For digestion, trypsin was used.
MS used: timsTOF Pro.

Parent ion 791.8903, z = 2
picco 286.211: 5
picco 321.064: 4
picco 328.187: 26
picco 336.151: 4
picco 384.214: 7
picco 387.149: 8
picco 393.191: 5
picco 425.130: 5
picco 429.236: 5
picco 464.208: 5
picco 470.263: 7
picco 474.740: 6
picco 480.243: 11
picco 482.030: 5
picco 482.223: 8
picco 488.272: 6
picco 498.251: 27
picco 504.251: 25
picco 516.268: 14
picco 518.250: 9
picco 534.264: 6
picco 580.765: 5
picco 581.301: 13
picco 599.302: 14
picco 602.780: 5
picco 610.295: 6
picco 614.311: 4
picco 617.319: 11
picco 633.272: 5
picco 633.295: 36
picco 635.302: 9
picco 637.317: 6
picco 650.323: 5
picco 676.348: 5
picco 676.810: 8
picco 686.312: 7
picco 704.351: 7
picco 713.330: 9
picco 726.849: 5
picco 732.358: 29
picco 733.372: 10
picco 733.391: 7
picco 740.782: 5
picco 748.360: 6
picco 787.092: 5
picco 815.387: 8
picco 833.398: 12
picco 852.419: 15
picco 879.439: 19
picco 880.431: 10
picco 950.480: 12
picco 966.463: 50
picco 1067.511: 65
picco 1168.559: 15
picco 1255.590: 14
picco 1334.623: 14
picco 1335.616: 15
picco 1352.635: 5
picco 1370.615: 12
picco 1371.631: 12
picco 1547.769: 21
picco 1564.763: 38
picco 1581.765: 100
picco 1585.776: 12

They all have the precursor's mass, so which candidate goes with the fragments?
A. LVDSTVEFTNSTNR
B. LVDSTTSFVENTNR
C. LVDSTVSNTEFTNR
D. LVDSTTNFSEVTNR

Candidate B. Matched b and y ions stand at 7 for A, 15 for B, 7 for C and 10 for D.

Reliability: near certain, 99%
Fragment annotation:
ion	m/z
b3	328.187
a5	488.272
b5-H2O	498.251
y4	504.251
b5	516.268
y9^2	534.264
b6-H2O	599.302
b6	617.319
y5	633.295
a7	676.348
y12-H2O^2	676.810
b7	704.351
y6	732.358
b8-H2O	833.398
y7	879.439
b9	950.480
y8	966.463
y9	1067.511
y10	1168.559
y11	1255.590
y12	1370.615